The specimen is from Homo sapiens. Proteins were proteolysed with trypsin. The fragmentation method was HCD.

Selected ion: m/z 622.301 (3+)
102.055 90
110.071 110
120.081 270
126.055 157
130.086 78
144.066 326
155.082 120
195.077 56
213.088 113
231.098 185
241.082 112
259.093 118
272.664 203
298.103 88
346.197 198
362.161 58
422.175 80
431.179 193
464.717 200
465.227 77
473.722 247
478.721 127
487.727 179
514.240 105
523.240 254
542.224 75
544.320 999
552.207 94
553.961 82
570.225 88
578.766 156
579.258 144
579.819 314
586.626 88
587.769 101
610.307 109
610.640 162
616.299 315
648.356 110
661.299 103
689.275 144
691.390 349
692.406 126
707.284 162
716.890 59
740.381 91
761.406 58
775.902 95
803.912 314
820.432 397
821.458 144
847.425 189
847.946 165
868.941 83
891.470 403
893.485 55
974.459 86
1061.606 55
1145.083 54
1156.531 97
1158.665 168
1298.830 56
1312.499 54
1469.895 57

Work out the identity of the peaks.
  102.055 immonium E
  110.071 immonium H
  120.081 immonium F
  130.086 y(1)-NH3
  144.066 a(1)
  155.082 internal-PG
  231.098 a(2)
  241.082 b(2)-H2O
  259.093 b(2)
  272.664 y(5)^2
  346.197 y(6)^2
  362.161 internal-SHH
  422.175 b(8)-H2O^2
  431.179 b(8)^2
  478.721 b(9)-H2O^2
  487.727 b(9)^2
  514.240 b(10)-H2O^2
  523.240 b(10)^2
  542.224 a(5)
  544.320 y(5)
  552.207 b(5)-H2O
  570.225 b(5)
  578.766 b(11)-H2O^2
  579.819 y(11)^2
  587.769 b(11)^2
  616.299 precursor-H2O^3
  648.356 y(12)^2
  661.299 b(12)^2
  689.275 b(6)-H2O
  691.390 y(6)
  707.284 b(6)
  803.912 y(15)^2
  820.432 y(7)
  847.425 y(16)^2
  891.470 y(8)

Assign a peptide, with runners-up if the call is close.
1. (ac)-ESSSHHPGIAEFPSRGK, 99%

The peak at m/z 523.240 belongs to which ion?
Ion b(10)^2 is the peak at m/z 523.240: the first 10 residues (ESSSHHPGIA), charge 2+.

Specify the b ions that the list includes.
b2, b5, b6, b8, b9, b10, b11 and b12.